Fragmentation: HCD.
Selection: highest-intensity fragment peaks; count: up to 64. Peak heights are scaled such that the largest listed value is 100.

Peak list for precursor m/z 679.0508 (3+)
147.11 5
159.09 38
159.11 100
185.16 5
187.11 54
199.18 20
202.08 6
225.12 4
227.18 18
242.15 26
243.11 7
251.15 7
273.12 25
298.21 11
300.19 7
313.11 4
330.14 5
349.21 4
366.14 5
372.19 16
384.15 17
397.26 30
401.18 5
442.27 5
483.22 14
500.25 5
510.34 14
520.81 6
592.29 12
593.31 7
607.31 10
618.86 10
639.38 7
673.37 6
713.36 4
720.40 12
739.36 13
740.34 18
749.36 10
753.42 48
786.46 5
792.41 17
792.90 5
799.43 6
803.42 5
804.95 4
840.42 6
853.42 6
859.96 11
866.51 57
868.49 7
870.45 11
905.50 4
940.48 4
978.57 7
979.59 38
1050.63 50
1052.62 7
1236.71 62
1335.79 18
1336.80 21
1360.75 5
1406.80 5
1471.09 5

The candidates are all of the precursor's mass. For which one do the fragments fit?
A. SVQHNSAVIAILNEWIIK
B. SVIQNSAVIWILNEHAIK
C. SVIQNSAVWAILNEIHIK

It's C: SVIQNSAVWAILNEIHIK. Matched b and y ions: 2 for A, 9 for B and 16 for C.

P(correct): 0.99
Identified fragments: y1 = 147.11 | W immonium = 159.09 | a2 = 159.11 | b2 = 187.11 | internal-IL-CO = 199.18 | internal-NS = 202.08 | internal-IL = 227.18 | internal-IQ = 242.15 | internal-QN = 243.11 | internal-IH = 251.15 | internal-NSA = 273.12 | internal-AIL = 298.21 | b3 = 300.19 | internal-QNS = 330.14 | internal-NSAV = 372.19 | y3 = 397.26 | internal-QNSA = 401.18 | y4 = 510.34 | y10++ = 618.86 | y5 = 639.38 | prec-NH3+++ = 673.37 | y6 = 753.42 | b8 = 799.43 | y15-NH3++ = 859.96 | y7 = 866.51 | y15++ = 868.49 | y8 = 979.59 | y9 = 1050.63 | y10 = 1236.71 | y11 = 1335.79 | y11 M+1 = 1336.80 | y12 = 1406.80